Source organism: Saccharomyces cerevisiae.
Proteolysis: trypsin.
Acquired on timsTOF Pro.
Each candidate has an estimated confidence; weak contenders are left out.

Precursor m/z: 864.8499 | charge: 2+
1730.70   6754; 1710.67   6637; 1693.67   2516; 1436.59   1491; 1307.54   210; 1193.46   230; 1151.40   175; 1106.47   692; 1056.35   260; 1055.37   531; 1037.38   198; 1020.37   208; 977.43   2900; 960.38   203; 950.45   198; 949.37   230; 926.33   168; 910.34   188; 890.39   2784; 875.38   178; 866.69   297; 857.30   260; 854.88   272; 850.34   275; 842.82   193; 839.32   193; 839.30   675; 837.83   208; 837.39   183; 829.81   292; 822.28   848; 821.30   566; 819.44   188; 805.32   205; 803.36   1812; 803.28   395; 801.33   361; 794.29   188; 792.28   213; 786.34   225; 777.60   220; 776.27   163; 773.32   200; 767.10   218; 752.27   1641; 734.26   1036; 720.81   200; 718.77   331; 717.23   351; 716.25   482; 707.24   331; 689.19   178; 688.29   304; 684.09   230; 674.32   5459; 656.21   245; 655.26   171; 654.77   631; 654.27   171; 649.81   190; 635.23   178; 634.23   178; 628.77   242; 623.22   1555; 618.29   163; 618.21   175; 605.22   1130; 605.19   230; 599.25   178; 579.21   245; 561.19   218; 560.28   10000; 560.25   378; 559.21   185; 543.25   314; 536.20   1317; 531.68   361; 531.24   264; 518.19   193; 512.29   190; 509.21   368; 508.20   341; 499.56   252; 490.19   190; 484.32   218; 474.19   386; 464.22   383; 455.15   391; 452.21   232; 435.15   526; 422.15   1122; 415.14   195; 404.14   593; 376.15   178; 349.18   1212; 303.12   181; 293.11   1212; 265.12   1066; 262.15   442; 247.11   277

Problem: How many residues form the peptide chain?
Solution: 15 residues.

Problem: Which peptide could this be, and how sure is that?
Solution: EYENSESSENPNSSR
Match confidence: 99%
Also possible: n/a

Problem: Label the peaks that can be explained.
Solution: 262.15 = y_2, 265.12 = a_2, 293.11 = b_2, 349.18 = y_3, 404.14 = b_3-H2O, 422.15 = b_3, 508.20 = a_4, 518.19 = b_4-H2O, 536.20 = b_4, 543.25 = y_5-NH3, 560.28 = y_5, 605.22 = b_5-H2O, 623.22 = b_5, 654.27 = y_12++, 674.32 = y_6, 734.26 = b_6-H2O, 752.27 = b_6, 786.34 = y_7-NH3, 803.36 = y_7, 821.30 = b_7-H2O, 822.28 = b_7-NH3, 839.30 = b_7, 890.39 = y_8, 926.33 = b_8, 977.43 = y_9, 1037.38 = b_9-H2O, 1055.37 = b_9, 1106.47 = y_10, 1151.40 = b_10-H2O, 1307.54 = y_12, 1436.59 = y_13

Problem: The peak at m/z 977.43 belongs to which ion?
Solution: The signal at m/z 977.43 is annotated y_9: the last 9 residues (SSENPNSSR), charge 1+.